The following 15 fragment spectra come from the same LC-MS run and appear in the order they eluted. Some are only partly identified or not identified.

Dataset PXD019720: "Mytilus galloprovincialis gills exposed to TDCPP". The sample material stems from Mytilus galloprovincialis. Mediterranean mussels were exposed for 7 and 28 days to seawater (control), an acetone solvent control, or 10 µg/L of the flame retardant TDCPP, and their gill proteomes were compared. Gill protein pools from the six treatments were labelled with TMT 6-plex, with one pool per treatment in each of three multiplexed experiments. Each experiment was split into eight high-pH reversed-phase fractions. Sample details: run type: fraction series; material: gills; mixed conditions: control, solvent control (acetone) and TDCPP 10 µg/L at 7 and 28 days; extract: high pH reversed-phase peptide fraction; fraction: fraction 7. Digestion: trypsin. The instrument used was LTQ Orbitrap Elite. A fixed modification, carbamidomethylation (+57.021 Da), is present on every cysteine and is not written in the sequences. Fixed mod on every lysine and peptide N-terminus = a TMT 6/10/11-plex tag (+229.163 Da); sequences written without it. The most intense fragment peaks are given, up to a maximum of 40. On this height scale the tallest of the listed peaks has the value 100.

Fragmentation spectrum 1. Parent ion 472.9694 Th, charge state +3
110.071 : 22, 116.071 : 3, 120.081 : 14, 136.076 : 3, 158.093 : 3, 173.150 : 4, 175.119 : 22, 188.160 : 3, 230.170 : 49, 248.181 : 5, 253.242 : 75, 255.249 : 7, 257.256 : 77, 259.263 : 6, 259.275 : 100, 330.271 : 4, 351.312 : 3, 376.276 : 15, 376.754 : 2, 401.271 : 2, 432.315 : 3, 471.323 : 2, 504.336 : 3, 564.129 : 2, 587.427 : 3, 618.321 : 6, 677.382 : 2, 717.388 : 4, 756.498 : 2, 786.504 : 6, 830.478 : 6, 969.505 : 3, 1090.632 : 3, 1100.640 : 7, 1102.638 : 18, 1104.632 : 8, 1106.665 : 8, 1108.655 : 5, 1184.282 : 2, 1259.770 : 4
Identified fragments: {"whole tag": 230.170, "y1": 175.119, "y5": 618.321, "y7": 830.478, "y6": 717.388, "y1-NH3": 158.093, "b1": 587.427}
Likeliest peptide: KLVNTVER (fairly high)

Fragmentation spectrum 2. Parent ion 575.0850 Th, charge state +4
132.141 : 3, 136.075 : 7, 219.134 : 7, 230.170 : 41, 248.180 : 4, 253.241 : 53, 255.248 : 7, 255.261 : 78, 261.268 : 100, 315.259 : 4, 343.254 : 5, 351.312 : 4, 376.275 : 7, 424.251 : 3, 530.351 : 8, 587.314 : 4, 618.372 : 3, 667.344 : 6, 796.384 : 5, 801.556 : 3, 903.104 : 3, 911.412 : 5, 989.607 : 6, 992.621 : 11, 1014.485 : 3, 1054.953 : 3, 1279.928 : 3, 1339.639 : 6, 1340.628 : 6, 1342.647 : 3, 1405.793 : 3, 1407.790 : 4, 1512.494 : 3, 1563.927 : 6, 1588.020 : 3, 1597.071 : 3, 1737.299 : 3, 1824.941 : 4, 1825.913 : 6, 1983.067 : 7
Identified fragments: {"whole tag": 230.170, "y1": 376.275, "y3": 667.344, "y4": 796.384, "b1": 343.254, "y5": 911.412, "a1": 315.259, "b3": 801.556}
Likeliest peptide: LTKPMKDECMK (fairly high)

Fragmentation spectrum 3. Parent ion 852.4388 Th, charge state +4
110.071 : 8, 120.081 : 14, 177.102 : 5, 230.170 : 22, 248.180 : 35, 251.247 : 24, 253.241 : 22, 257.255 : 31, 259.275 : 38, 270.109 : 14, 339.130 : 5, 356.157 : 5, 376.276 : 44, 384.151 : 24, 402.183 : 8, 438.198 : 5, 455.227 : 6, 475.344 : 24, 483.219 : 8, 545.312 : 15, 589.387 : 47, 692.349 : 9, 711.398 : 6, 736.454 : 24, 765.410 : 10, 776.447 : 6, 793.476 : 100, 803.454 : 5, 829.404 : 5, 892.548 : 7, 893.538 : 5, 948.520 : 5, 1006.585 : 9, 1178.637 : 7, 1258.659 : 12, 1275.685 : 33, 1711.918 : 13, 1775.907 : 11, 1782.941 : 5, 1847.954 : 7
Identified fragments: no assignments
Likeliest peptide: no peptide assigned

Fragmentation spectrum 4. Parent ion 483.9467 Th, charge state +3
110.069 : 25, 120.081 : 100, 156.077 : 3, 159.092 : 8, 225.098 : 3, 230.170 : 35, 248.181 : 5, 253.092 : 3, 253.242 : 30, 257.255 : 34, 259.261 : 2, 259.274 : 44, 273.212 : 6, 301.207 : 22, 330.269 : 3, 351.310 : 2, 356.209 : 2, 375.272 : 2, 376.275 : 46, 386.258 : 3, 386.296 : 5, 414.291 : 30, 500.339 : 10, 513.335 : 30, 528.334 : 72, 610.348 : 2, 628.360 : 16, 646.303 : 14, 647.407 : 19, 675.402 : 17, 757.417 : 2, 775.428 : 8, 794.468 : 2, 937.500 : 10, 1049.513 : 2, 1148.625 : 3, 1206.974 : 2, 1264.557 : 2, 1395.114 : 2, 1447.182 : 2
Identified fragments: no assignments
Likeliest peptide: no confident match

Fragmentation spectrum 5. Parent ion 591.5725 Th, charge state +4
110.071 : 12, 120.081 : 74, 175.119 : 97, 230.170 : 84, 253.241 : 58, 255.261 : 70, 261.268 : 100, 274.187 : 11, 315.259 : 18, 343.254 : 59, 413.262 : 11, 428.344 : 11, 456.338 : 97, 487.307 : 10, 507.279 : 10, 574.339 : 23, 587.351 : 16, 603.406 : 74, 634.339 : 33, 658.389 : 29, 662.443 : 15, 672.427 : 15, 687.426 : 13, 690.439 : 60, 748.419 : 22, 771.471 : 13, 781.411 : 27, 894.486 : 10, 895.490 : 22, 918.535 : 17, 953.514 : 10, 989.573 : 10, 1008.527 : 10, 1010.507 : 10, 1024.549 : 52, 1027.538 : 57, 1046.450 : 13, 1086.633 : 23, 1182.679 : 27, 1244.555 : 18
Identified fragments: {"b2": 456.338, "y1": 175.119, "whole tag": 230.170, "Imm-F": 120.081, "b3": 603.406, "b4": 690.439, "b1": 343.254, "a1": 315.259, "b4-H2O": 672.427, "a4": 662.443, "a2": 428.344, "y3-NH3": 413.262}
Likeliest peptide: LIFSPTGPLNRDYDDVRR (fairly high)

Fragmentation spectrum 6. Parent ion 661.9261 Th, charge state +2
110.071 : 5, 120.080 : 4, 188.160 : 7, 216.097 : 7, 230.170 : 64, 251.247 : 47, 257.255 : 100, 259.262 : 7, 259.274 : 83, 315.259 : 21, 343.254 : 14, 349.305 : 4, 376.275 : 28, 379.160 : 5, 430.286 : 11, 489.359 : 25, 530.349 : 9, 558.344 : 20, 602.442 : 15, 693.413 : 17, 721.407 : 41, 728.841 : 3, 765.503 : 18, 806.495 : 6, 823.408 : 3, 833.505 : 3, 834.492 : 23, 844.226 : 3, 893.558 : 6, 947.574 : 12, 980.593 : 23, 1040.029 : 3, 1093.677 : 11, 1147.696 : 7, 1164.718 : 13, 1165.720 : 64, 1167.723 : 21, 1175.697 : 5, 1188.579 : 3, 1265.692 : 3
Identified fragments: {"whole tag": 230.170, "b4": 721.407, "y1": 376.275, "y2": 489.359, "b5": 834.492, "y6": 980.593, "a1": 315.259, "b3": 558.344, "y4": 765.503, "a4": 693.413, "y3": 602.442, "b1": 343.254, "b6": 947.574, "b2": 430.286, "a3": 530.349, "a5": 806.495, "y5": 893.558, "internal-SQY": 379.160}
Likeliest peptide: LSQYIIK (fairly high)

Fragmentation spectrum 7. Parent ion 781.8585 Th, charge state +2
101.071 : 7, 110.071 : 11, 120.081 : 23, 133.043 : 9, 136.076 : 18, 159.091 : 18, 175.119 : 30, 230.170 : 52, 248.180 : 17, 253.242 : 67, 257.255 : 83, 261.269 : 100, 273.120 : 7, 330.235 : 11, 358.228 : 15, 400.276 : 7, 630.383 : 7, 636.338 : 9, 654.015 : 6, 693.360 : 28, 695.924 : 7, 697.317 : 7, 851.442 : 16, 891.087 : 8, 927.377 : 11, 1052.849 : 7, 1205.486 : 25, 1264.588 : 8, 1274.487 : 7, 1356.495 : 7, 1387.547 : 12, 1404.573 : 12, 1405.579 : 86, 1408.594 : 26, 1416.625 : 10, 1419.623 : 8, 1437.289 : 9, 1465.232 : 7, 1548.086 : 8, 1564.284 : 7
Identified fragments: {"whole tag": 230.170, "y1": 175.119, "b4": 693.360, "y9": 1205.486, "Imm-F": 120.081, "Imm-W": 159.091, "b1": 358.228, "y7": 927.377, "a1": 330.235, "Imm-C(cam)": 133.043, "b3": 636.338, "y2-NH3": 273.120, "Imm-Q": 101.071}
Likeliest peptide: QFMGWCSFDR (medium)

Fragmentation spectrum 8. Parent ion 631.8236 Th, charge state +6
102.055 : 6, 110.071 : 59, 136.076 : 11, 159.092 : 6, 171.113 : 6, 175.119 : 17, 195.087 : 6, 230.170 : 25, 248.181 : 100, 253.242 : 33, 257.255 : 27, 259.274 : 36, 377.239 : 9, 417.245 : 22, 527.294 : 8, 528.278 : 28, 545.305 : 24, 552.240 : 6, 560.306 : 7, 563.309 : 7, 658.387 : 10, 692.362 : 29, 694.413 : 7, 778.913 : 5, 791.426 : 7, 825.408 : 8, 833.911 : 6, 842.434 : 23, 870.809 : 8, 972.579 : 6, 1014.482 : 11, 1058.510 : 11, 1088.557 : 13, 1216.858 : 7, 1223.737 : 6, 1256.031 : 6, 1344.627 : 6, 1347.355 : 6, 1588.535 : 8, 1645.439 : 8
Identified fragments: no assignments
Likeliest peptide: no peptide assigned

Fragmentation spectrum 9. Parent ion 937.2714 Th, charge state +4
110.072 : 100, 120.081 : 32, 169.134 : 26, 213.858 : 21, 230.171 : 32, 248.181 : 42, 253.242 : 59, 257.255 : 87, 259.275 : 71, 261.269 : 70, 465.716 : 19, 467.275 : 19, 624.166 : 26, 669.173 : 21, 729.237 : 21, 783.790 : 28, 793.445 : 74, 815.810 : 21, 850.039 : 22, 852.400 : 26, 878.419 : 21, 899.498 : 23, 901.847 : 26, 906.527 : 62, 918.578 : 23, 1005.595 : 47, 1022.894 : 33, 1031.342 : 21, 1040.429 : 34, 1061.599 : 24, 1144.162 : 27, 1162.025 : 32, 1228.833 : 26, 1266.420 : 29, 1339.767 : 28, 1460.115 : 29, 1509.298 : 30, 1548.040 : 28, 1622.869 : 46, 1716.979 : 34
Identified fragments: no assignments
Likeliest peptide: unknown

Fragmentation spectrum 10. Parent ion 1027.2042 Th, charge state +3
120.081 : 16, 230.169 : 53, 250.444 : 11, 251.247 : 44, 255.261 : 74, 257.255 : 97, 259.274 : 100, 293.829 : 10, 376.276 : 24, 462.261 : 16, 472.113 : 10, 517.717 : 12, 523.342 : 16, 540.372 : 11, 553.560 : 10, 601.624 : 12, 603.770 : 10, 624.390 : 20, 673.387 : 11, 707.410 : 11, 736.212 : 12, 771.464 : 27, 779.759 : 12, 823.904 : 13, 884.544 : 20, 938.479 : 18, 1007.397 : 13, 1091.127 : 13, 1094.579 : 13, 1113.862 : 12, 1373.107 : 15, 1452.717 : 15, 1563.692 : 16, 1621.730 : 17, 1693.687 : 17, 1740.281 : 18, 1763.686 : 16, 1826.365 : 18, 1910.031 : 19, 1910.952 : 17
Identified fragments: {"whole tag": 230.169, "y4": 771.464, "y1": 376.276, "y3": 624.390, "y5": 884.544, "b6": 938.479, "b2": 462.261, "Imm-F": 120.081, "y2": 523.342, "b7": 1094.579}
Likeliest peptide: MTITFDRPYNNEQNEILFTFK (fairly high)

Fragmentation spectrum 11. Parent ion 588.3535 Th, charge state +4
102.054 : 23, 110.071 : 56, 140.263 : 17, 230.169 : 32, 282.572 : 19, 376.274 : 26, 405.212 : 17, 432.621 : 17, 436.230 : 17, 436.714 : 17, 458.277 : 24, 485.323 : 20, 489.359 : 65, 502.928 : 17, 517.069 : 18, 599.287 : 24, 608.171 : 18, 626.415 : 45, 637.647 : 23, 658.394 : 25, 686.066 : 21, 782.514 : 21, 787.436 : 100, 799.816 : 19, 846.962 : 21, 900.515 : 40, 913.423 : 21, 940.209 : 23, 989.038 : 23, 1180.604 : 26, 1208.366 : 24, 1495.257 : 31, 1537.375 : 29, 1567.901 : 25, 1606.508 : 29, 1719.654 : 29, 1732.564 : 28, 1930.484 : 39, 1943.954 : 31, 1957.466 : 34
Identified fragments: {"b5": 787.436, "y2": 489.359, "Imm-H": 110.071, "y3": 626.415, "b6": 900.515, "whole tag": 230.169, "y1": 376.274, "b4": 658.394, "b2": 458.277, "Imm-E": 102.054, "internal-QYI": 405.212, "internal-LGHQ": 436.230}
Likeliest peptide: LDLSELLLGHQYIHLK (fairly high)

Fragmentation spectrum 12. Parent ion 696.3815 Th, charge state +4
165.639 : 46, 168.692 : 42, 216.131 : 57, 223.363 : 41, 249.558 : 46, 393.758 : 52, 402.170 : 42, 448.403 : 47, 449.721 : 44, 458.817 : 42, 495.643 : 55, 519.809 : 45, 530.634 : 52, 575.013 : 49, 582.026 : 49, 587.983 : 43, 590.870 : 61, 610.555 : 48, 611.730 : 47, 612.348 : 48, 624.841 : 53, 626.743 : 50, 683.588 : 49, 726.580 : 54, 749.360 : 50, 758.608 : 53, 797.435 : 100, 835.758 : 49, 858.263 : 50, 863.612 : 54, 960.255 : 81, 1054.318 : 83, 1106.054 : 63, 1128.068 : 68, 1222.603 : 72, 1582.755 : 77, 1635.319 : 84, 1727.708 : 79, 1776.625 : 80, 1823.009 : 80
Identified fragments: no assignments
Likeliest peptide: not identified

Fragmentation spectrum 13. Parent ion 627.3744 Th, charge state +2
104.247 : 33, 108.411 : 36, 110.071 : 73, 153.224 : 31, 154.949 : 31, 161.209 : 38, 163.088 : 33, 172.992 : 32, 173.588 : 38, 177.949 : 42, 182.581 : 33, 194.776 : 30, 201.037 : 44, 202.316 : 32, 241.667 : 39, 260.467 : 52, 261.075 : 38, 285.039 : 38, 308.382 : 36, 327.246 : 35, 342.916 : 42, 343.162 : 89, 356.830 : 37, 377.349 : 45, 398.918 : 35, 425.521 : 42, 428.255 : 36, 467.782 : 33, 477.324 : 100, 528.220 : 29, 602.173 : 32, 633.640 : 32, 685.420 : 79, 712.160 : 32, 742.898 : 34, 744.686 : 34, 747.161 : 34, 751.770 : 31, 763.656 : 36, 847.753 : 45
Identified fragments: no assignments
Likeliest peptide: unknown

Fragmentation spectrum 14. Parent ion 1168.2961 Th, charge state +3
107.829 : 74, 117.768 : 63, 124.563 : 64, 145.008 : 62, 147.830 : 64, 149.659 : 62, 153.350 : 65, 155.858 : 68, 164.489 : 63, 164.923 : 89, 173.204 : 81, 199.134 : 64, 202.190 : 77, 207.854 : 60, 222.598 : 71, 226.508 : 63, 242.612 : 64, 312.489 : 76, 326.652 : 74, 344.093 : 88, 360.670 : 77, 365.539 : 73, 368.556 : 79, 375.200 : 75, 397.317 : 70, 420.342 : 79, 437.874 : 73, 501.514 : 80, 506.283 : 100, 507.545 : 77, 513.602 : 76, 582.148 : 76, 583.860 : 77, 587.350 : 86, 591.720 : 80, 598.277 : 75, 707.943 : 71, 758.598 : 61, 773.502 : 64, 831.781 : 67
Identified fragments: no assignments
Likeliest peptide: unknown

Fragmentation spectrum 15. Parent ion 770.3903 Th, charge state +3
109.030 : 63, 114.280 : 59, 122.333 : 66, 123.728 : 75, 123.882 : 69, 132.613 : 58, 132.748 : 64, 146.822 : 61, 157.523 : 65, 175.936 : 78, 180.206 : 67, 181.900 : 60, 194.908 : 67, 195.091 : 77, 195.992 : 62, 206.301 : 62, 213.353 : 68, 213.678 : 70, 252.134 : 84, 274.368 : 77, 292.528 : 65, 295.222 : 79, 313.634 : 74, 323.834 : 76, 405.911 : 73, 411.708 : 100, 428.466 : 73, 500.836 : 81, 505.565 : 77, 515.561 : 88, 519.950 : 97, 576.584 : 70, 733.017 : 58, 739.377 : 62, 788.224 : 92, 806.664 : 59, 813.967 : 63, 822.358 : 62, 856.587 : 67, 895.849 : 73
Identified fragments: no assignments
Likeliest peptide: no reliable match